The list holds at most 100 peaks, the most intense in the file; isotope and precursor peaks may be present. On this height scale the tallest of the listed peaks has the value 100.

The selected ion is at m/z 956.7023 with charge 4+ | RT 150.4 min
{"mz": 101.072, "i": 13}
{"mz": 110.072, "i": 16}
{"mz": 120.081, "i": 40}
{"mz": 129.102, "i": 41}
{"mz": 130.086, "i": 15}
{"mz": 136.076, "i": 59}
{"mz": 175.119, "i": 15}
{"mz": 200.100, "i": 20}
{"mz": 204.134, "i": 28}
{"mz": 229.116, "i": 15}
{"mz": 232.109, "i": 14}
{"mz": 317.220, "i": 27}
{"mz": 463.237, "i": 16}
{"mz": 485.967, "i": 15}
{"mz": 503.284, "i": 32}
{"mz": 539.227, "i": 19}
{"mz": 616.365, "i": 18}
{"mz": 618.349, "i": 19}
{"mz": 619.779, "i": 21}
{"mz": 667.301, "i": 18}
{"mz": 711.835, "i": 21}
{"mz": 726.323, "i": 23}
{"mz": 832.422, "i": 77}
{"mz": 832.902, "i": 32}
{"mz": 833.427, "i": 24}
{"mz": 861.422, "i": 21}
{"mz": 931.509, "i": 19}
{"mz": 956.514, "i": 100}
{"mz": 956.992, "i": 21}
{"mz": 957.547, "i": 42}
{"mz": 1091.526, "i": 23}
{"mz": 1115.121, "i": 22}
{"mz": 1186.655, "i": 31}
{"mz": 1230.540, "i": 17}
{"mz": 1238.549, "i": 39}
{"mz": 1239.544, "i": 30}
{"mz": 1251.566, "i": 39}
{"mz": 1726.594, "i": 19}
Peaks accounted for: 101.07 is immonium Q; 120.08 is immonium F; 129.10 is y(1)-H2O; 130.09 is y(1)-NH3; 136.08 is immonium Y; 204.13 is y(2); 317.22 is y(3); 503.28 is y(5); 616.37 is y(6); 619.78 is b(10)++; 667.30 is b(11)-H2O++; 711.84 is b(12)++; 832.42 is b(14)++; 861.42 is b(7); 931.51 is y(9); 1091.53 is y(10); 1238.55 is b(10); 1239.54 is b(10) M+1; 1251.57 is y(11)
Candidate: [+42.0106]-GELFRSEEM[+15.9949]TLAQLFLQSEAAYC[+57.0215]C[+57.0215]VSELGELGK (0.90)
Chemical formula: C165H259N41O57S3
Error: +0.3 ppm
Share of listed intensity explained: 55%
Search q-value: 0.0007
Species: Mus musculus
Neutral mass: 3822.780 Da

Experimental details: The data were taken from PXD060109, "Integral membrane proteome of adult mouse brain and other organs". Organism(s): Mus musculus. The proteins had been digested by trypsin.